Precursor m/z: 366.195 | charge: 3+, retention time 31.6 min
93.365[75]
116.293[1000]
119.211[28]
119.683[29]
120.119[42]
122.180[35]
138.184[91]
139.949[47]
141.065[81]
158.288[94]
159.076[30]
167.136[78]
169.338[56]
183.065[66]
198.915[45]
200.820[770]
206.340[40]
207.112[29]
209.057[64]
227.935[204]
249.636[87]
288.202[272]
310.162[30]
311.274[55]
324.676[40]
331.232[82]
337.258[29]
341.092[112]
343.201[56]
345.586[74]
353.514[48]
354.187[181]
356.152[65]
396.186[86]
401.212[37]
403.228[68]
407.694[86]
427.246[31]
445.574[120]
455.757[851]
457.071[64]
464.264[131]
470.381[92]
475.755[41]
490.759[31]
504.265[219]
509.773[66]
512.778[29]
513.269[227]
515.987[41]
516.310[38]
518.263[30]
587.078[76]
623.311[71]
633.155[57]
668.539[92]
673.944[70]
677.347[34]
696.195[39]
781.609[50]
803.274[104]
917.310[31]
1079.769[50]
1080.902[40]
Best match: ADGTHVIN(deam)LR
Reliability: 0.99
Molecular formula: C46H77N15O16 | Calculated mass: 1095.5673 Da | Intensity explained: 26% | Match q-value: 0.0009
Peaks accounted for:
93.365[75] n/a
116.293[1000] n/a
119.211[28] n/a
119.683[29] n/a
120.119[42] n/a
122.180[35] n/a
138.184[91] n/a
139.949[47] n/a
141.065[81] n/a
158.288[94] n/a
159.076[30] a2
167.136[78] n/a
169.338[56] n/a
183.065[66] n/a
198.915[45] n/a
200.820[770] n/a
206.340[40] n/a
207.112[29] n/a
209.057[64] n/a
227.935[204] n/a
249.636[87] n/a
288.202[272] y2
310.162[30] n/a
311.274[55] n/a
324.676[40] n/a
331.232[82] n/a
337.258[29] n/a
341.092[112] n/a
343.201[56] n/a
345.586[74] n/a
353.514[48] n/a
354.187[181] n/a
356.152[65] n/a
396.186[86] b8-H2O++
401.212[37] n/a
403.228[68] y3
407.694[86] n/a
427.246[31] y7++
445.574[120] n/a
455.757[851] y8++
457.071[64] n/a
464.264[131] n/a
470.381[92] n/a
475.755[41] n/a
490.759[31] n/a
504.265[219] y9-H2O++
509.773[66] n/a
512.778[29] n/a
513.269[227] y9++
515.987[41] n/a
516.310[38] y4
518.263[30] n/a
587.078[76] n/a
623.311[71] n/a
633.155[57] n/a
668.539[92] n/a
673.944[70] n/a
677.347[34] n/a
696.195[39] n/a
781.609[50] n/a
803.274[104] n/a
917.310[31] n/a
1079.769[50] n/a
1080.902[40] n/a

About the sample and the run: Origin (species): Bombyx mori. The peptides come from proteins digested with trypsin. Measurements were performed with LTQ Orbitrap as the instrument.